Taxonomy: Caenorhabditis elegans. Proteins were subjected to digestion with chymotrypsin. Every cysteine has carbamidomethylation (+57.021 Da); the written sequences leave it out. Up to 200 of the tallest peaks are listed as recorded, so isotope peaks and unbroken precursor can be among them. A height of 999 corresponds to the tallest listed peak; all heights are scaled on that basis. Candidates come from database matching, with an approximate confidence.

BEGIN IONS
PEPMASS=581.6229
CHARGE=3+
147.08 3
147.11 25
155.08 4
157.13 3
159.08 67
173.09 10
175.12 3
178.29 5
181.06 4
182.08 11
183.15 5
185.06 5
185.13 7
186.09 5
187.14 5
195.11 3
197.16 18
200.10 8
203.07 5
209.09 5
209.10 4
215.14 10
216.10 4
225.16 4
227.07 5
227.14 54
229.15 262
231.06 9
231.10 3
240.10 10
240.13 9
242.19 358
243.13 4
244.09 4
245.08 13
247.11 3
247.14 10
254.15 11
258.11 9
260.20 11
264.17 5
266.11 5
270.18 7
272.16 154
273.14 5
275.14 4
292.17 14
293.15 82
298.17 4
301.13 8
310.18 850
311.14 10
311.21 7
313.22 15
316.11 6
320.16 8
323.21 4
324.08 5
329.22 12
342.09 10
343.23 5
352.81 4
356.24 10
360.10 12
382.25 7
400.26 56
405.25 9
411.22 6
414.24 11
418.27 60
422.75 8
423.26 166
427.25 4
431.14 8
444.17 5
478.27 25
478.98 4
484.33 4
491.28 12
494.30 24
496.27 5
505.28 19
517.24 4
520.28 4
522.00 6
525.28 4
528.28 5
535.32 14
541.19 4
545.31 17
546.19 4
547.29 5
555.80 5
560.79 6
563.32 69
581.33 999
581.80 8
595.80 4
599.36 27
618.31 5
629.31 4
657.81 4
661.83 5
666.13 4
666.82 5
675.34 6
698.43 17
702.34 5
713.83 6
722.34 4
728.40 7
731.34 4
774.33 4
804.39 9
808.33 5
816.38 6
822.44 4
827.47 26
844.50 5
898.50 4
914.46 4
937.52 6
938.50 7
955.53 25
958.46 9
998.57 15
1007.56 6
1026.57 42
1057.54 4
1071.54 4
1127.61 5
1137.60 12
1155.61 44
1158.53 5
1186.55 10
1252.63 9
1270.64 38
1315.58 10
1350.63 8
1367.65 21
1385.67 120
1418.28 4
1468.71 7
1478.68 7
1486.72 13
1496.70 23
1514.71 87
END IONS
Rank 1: AKRKDVEQAEDDEPL (99%)
Mods: none
Theoretical neutral mass: 1741.8483 Da
Precursor error: -0.8 ppm
Explained intensity: 20%
Backbone bonds with an ion: 11 of 14
Protein: Pescadillo homolog (lpd-7, Q95Y89)
Residues: 276-290
Precursor neutral mass: 1741.847 Da
Residues the ladder does not order: A1-R3, P14-L15
Peak assignments:
y2: 229.15
internal-AED: 316.11
internal-EDD-H2O: 342.09
b3: 356.24
internal-EDD: 360.10
b7^2+: 414.24
internal-AEDD: 431.14
internal-QAED: 444.17
b8^2+: 478.27
b4: 484.33
b9-NH3^2+: 505.28
b5: 599.36
b6: 698.43
b7: 827.47
b8-H2O: 937.52
b8-NH3: 938.50
b8: 955.53
a9: 998.57
b9: 1026.57
b10-H2O: 1137.60
b10: 1155.61
b11-H2O: 1252.63
b11: 1270.64
b12-H2O: 1367.65
b12: 1385.67
a13: 1486.72
b13-H2O: 1496.70
b13: 1514.71